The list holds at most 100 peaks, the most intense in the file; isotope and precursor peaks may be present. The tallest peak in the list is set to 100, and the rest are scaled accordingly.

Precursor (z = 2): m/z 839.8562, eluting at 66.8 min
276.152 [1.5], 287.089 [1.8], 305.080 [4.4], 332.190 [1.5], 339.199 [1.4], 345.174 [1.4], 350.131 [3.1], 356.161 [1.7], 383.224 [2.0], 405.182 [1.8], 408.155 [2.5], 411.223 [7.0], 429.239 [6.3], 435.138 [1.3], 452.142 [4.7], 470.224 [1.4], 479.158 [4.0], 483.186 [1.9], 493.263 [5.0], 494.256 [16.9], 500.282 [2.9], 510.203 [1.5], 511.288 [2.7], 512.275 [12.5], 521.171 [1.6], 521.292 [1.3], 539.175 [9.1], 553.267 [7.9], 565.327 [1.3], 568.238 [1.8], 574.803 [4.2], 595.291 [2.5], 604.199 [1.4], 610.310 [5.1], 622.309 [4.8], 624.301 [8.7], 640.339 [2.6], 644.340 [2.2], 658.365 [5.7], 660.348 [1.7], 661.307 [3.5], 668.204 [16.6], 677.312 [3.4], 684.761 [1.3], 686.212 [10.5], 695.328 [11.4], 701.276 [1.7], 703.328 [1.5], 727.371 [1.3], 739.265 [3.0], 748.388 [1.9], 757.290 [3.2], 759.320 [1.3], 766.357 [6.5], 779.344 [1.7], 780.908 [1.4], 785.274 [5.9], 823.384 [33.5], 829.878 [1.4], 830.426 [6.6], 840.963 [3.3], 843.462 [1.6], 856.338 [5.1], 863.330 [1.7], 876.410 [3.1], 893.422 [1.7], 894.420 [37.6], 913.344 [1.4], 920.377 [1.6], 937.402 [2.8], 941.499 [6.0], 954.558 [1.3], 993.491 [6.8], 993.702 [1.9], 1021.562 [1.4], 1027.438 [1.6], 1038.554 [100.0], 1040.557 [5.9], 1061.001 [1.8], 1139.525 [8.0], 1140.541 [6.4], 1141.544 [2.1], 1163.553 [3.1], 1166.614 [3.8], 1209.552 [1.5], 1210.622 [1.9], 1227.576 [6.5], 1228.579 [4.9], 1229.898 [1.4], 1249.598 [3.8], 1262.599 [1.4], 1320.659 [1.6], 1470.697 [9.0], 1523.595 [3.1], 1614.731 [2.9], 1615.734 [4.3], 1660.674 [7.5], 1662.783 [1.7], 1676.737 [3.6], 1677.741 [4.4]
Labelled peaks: y2 +EK = 276.152 | y4 +YN = 553.267 | y5 +A = 624.301 | y6 +A = 695.328 | y7 +A = 766.357 | y8 +G = 823.384 | y9 +A = 894.420 | y10 +V = 993.491 | y12 +SM[+15.9949] = 1227.576 | b2 +[+42.0106]-M[+15.9949]D = 305.080 | b3 +F = 452.142 | b4 +S = 539.175 | b5 +M[+15.9949] = 686.212 | b6 +V = 785.274 | b8 +AG = 913.344 | y6-H2O = 677.312 | y9-H2O = 876.410 | y12-CH4SO = 1163.553 | y12-H2O = 1209.552 | b4-H2O = 521.171 | b5-H2O = 668.204 | b9-CH4SO = 920.377 | int(DFS) = 350.131 | y12 iso1 = 1228.579
Sequence: [+42.0106]-M[+15.9949]DFSM[+15.9949]VAGAAAYNEK
P(correct): 0.99
Modified residues: acetylation on the N-terminus, oxidation on M1 and oxidation on M5
Chemical formula: C71H107N17O26S2
Mass error: -2.2 ppm
Share of listed intensity explained: 36%
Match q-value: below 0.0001
Protein's organism: Homo sapiens
Observed mass: 1677.698 Da
Order not fixed by the main ion series: M1-D2, Y12-N13, E14-K15

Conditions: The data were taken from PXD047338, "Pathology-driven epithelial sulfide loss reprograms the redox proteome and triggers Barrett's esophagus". The sample material stems from Homo sapiens. The sample: material: esophageal biopsy. Digested with trypsin. Acquisition instrument: timsTOF Pro 2.